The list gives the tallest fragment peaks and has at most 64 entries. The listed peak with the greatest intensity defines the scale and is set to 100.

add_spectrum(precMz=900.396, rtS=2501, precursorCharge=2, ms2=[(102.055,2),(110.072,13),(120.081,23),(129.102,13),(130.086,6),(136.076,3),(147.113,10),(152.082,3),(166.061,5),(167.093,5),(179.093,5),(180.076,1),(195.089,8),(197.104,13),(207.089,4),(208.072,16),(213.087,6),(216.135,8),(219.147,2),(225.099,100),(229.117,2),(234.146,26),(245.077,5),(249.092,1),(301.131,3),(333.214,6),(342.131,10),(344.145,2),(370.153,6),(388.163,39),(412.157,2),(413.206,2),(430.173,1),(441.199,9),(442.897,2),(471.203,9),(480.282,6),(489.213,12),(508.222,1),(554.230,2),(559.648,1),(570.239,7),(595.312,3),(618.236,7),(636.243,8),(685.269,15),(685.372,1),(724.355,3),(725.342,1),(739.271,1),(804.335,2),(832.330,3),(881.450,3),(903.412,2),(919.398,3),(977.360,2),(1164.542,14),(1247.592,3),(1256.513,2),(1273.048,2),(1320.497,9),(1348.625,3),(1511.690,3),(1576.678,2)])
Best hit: SHYTM[Oxidation]PDEVEDFVSK - 99%
Mods: oxidation on M5
Backbone bonds with an ion: 11 of 14
Neutral mass: 1798.777 Da
Order not fixed by the main ion series: S1-H2, P6-E8
What each peak is: 147.113 (y1), 234.146 (y2), 333.214 (y3), 480.282 (y4), 595.312 (y5), 724.355 (y6), 1164.542 (y10), 225.099 (b2), 388.163 (b3), 489.213 (b4), 636.243 (b5), 977.360 (b8), 1320.497 (b11), 129.102 (y1-H2O), 130.086 (y1-NH3), 216.135 (y2-H2O), 1348.625 (y12-CH4SO), 1511.690 (y13-CH4SO), 207.089 (b2-H2O), 370.153 (b3-H2O), 471.203 (b4-H2O), 618.236 (b5-H2O), 1256.513 (b11-CH4SO), 197.104 (a2), 213.087 (internal PD), 229.117 (internal EV), 245.077 (internal DE), 249.092 (internal TM[Oxidation]), 301.131 (internal HY), 342.131 (internal PDE), 344.145 (internal DEV), 412.157 (internal YTM[Oxidation]), 441.199 (internal PDEV), 570.239 (internal PDEVE), 685.269 (internal PDEVED), 102.055 (imm(E)), 110.072 (imm(H)), 120.081 (imm(F)), 136.076 (imm(Y))

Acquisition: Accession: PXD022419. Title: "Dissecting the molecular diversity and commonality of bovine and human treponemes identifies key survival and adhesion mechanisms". Sample details: material: cell pellet. Cleaved with trypsin. These spectra were measured on Q Exactive.